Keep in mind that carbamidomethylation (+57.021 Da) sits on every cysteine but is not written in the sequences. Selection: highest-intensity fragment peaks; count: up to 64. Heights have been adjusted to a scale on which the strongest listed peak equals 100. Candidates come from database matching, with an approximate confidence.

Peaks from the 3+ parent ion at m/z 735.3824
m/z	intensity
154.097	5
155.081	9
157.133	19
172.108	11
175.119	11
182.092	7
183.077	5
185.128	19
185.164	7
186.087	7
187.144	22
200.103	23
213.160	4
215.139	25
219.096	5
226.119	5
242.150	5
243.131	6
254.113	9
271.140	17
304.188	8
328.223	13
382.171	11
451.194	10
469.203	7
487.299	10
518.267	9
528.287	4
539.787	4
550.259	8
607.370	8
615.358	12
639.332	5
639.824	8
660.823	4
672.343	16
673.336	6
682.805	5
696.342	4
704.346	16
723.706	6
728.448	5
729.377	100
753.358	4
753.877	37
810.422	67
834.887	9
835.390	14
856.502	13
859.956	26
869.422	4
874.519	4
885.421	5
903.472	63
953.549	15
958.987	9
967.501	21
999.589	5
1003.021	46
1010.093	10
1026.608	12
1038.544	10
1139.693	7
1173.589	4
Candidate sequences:
#1 QAAQSVIVEAEQEVDRLYR | 99%
Formula: C94H154N28O33
Calculated mass: 2203.1233 Da
Backbone bonds with an ion: 12 of 18
Order not fixed by the main ion series: A10-E11, Q12-D15, R16-Y18
Labelled peaks: 175.119 = y1 +R, 607.370 = y4 +RLY, 304.188 = y4²⁺, 539.787 = y8²⁺, 639.824 = y10²⁺ +AE, 704.346 = y11²⁺ +E, 753.877 = y12²⁺ +V, 810.422 = y13²⁺ +I, 859.956 = y14²⁺ +V, 903.472 = y15²⁺ +S, 967.501 = y16²⁺ +Q, 1003.021 = y17²⁺ +A, 1038.544 = y18²⁺ +A, 200.103 = b2 +QA, 271.140 = b3 +A, 958.987 = y16-NH3²⁺, 182.092 = b2-H2O, 183.077 = b2-NH3, 254.113 = b3-NH3, 382.171 = b4-NH3, 469.203 = b5-NH3, 172.108 = a2, 729.377 = precursor-H2O³⁺, 185.164 = internal-VI-CO, 213.160 = internal-VI

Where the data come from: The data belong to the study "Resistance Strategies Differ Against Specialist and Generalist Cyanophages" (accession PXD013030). Sample conditions: organism: Synechococcus; treatment: cyanophage infection. Digested with trypsin. MS instrument: Q Exactive | fragmentation: HCD.